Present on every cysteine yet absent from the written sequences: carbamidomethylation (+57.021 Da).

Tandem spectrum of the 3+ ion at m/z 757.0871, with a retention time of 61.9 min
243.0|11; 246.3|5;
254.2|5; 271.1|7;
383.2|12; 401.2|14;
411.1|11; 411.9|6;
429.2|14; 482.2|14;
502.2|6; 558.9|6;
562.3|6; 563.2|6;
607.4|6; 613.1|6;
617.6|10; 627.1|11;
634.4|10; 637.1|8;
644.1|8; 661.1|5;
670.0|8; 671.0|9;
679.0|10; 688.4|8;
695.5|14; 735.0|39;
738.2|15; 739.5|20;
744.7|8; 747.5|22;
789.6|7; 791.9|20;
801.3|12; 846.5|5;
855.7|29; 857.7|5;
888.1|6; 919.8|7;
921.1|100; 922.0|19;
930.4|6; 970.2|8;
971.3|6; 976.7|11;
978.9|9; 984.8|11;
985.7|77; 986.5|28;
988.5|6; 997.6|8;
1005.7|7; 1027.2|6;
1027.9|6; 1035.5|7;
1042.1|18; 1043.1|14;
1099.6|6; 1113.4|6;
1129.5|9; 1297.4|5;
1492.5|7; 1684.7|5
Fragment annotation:
ion	m/z
y5	634.4
y6 +L	747.5
y8 +EE	1005.7
y10++ +LK[Label:13C(6)]	627.1
y12++ +ES	735.0
y13++ +I	791.9
y14++ +Q	855.7
y15++ +M	921.1
y16++ +E	985.7
y17++ +L	1042.1
y18++ +D	1099.6
b4	429.2
b7 +MQI	801.3
b8 +E	930.4
y3-NH3	383.2
y8-NH3	988.5
y14-H2O++	846.5
y16-H2O++	976.7
b4-H2O	411.1
a4 or b7++	401.2
b6 or b12-H2O++	688.4
Possible identities: {"ADLEMQIESLK[Label:13C(6)]EELAYLK[Label:13C(6)]K[Label:13C(6)]": "confident, 99%"}
Mods: a heavy SILAC label on K11, a heavy SILAC label on K18 and a heavy SILAC label on K19 | Molecular formula: C82[13C]18H167N23O33S | Calculated monoisotopic mass: 2268.2421 Da | Measured neutral mass: 2268.239 Da | Order taken from the database: L10-K11, A15-K19

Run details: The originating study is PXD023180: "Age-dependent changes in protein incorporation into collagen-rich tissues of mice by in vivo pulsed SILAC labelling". The material is from Mus musculus. Sample conditions: treatment: pulsed SILAC heavy lysine diet. enzyme=trypsin. Fragmentation method: CID. Fragment m/z values are accurate only to about 0.5.